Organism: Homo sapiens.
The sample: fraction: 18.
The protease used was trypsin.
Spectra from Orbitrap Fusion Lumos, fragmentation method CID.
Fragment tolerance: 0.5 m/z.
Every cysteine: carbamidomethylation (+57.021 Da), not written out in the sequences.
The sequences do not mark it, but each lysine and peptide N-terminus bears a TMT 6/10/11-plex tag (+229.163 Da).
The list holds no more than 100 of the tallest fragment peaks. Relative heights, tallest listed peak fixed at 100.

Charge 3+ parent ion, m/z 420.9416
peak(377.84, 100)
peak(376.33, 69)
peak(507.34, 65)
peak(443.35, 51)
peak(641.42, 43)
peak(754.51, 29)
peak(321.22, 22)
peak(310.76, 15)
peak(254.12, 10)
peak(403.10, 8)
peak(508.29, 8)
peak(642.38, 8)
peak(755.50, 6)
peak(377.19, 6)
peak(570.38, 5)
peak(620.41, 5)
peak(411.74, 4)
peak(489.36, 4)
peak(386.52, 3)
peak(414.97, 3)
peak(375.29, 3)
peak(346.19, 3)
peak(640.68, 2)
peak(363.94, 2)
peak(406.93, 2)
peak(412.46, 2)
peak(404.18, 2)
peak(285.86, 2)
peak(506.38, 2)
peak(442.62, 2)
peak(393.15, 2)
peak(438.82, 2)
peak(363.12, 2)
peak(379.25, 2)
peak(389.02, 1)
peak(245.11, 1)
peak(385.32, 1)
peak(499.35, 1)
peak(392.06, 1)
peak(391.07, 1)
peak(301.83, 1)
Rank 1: AVVAALMK
ID confidence: 0.70
Competing matches: VLQALMK (0.15)
The fragments do not clearly separate these candidates.
Observed mass: 1259.803 Da
Annotation, assuming the first: 254.12: y2^2, 310.76: y3^2, 321.22: b5^2, 346.19: y4^2, 376.33: y1, 377.19: y1 isotope, 377.84: b6^2, 443.35: b7^2, 489.36: y2-H2O, 507.34: y2, 508.29: y2 isotope, 570.38: b4, 620.41: y3, 641.42: b5, 642.38: b5 isotope, 754.51: b6, 755.50: b6 isotope